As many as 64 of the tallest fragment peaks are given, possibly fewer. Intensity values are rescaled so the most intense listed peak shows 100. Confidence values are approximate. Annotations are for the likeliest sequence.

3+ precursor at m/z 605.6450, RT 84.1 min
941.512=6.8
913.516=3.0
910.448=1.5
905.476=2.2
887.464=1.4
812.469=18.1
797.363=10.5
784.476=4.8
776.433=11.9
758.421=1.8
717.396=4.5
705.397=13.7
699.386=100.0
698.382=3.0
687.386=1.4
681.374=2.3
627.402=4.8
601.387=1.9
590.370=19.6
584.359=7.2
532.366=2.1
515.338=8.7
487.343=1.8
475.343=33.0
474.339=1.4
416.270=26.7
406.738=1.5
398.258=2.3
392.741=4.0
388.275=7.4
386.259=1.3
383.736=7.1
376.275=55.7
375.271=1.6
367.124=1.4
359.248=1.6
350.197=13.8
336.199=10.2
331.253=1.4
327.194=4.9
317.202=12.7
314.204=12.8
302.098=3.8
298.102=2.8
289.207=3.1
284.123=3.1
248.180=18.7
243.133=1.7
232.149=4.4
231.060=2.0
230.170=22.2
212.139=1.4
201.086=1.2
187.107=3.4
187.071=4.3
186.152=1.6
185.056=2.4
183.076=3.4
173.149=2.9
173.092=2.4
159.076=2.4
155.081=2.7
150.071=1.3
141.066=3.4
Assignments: 376.275 = y1 +K[TMT6plex]; 475.343 = y2 +V; 590.370 = y3 +D; 705.397 = y4 +D; 776.433 = y5 +A; 905.476 = y6 +E; 317.202 = b1 +[TMT6plex]-S; 416.270 = b2 +V; 515.338 = b3 +V; 797.363 = b5 +S[Phospho]D; 910.448 = b6 +L; 359.248 = y1-17; 687.386 = y4-18; 758.421 = y5-18; 887.464 = y6-18; 398.258 = b2-18; 584.359 = b4-98; 699.386 = b5-98; 812.469 = b6-98; 941.512 = b7-98; 289.207 = a1; 388.275 = a2; 487.343 = a3; 159.076 = AD-28 internal; 173.092 = EA-28 internal; 183.076 = EA-18 internal; 187.071 = AD internal; 201.086 = EA internal; 231.060 = DD internal; 243.133 = LE internal; 302.098 = ADD internal; 230.170 = tag ion
Top candidate: [TMT6plex]-SVVS[Phospho]DLEADDVK[TMT6plex], 99%
Mods: a TMT 6/10/11-plex tag on the N-terminus, phosphorylation on S4 and a TMT 6/10/11-plex tag on K12; Formula: C69[13C]8H130N15[15N]2O30P; Monoisotopic mass: 1813.9116 Da; Precursor mass error: +0.9 ppm; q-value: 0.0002; From protein: DNA topoisomerase 2-alpha (TOP2A, P11388); Taxon: Homo sapiens; Measured neutral mass: 1813.913 Da

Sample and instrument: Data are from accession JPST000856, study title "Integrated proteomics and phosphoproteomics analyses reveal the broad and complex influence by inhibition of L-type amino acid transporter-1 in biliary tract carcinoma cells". Derived from Homo sapiens. Recorded for this sample: strain: HuCCT1; material: biliary tract cancer cells; extract: IMAC phosphopeptide enrichment. The protease used was trypsin. Which instrument? Q Exactive.